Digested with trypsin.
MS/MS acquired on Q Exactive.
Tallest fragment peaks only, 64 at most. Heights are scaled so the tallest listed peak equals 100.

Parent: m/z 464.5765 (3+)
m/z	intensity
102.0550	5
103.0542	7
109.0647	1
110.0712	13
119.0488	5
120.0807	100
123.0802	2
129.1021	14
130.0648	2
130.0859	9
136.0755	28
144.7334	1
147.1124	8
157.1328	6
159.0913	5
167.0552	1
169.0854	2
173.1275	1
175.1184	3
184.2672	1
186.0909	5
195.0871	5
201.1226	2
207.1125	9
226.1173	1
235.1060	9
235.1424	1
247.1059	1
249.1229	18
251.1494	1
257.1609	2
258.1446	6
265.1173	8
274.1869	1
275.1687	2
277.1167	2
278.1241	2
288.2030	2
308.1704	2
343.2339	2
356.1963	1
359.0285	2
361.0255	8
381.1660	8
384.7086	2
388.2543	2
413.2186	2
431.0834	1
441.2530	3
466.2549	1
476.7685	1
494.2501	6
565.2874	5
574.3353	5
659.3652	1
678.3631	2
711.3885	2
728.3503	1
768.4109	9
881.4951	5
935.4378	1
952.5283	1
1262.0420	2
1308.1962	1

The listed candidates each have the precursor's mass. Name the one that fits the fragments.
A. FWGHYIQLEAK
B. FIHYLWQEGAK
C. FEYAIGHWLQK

C: FEYAIGHWLQK. b and y ions matched in the spectrum: 1 for A, 2 for B and 13 for C.

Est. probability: 99%
Peak assignments: 102.0550 -> immonium E; 110.0712 -> immonium H; 120.0807 -> immonium F; 129.1021 -> y1-18; 130.0859 -> y1-17; 136.0755 -> immonium Y; 147.1124 -> y1; 159.0913 -> immonium W; 195.0871 -> GH internal; 207.1125 -> YA-28 internal; 235.1060 -> YA internal; 249.1229 -> a2; 257.1609 -> y2-18; 258.1446 -> y2-17; 275.1687 -> y2; 277.1167 -> b2; 308.1704 -> IGH internal; 356.1963 -> y5^2; 381.1660 -> GHW internal; 384.7086 -> y6^2; 388.2543 -> y3; 441.2530 -> y7^2; 476.7685 -> y8^2; 494.2501 -> IGHW internal; 565.2874 -> HWLQ internal; 574.3353 -> y4; 711.3885 -> y5; 768.4109 -> y6; 881.4951 -> y7; 952.5283 -> y8